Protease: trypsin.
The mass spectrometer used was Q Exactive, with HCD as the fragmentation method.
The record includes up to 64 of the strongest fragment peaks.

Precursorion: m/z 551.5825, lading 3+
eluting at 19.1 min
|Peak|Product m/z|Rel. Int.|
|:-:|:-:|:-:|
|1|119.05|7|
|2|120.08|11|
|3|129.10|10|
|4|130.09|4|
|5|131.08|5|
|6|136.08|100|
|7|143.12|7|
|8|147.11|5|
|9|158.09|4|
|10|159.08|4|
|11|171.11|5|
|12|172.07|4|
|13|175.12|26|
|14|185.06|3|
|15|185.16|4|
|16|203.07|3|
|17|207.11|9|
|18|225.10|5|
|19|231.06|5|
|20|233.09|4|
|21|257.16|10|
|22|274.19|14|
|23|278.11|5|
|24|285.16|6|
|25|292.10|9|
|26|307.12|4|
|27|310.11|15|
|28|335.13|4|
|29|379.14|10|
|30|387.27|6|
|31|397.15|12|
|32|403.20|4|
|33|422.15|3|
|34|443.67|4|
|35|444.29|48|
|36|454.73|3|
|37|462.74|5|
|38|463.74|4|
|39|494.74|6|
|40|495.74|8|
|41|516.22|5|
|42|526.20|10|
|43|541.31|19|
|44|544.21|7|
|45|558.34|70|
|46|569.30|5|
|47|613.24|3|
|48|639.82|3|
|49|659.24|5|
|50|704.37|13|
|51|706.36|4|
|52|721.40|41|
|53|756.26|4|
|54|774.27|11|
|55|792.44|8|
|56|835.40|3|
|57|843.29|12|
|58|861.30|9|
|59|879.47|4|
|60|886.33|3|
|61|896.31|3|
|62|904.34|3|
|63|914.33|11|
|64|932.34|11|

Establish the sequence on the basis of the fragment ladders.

The precursor's neutral mass is 1651.726 Da, given m/z 551.5825 and charge 3+.

In the y series, reading runs from the C-terminus and begins at water plus a proton (19.018):
y1 175.12: +156.10 = R
y2 274.19: +99.07 = V
y3 387.27: +113.08 = L/I
y4 444.29: +57.02 = G
y5 558.34: +114.05 = N
y6 721.40: +163.06 = Y
y7 792.44: +71.04 = A
y8 879.47: +87.03 = S
From the final y ion to the full peptide (MH+): 773.26 = residues left unassigned

b ladder as read from the N-terminus, with a proton (1.007) as the base:
b 310.11: +309.10 = residues left unassigned
b 397.15: +87.04 = S
b 544.21: +147.06 = F
b 659.24: +115.03 = maybe D
b 774.27: +115.03 = D
b 861.30: +87.03 = S
b 932.34: +71.04 = A

So far the sequence reads (309.10 Da)SF(115.03 Da)DSAYNGLVR, with masses in place of the unread parts. I and L are not distinguished.

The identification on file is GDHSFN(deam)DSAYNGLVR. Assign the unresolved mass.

- GDH: calculated 309.107, observed 309.10
- N(deam): calculated 115.027, observed 115.03
The peptide's calculated mass is 1651.723 Da.

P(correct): 0.99
Fragment ions:
imm(Y) 136.08
y5 558.34
y4 444.29
y6 721.40
y1 175.12
y5-NH3 541.31
b3 310.11
y2 274.19
y6-NH3 704.37
b4 397.15
b8-H2O 843.29
b9 932.34
imm(F) 120.08
b9-H2O 914.33
b7 774.27
y2-NH3 257.16
b5-H2O 526.20
b4-H2O 379.14
b3-H2O 292.10
b8 861.30
y7 792.44
b5 544.21
GL-CO internal 143.12
NGL internal 285.16
y3 387.27
YN internal 278.11
HS internal 225.10
SA-CO internal 131.08
GL internal 171.11
b6 659.24
N(deam)D internal 231.06
a5 516.22
y1-NH3 158.09
y8 879.47
b7-H2O 756.26
NG internal 172.07
SA internal 159.08
YNG internal 335.13
DS-H2O internal 185.06
a9 904.34
DS internal 203.07
b8-H2O^2 422.15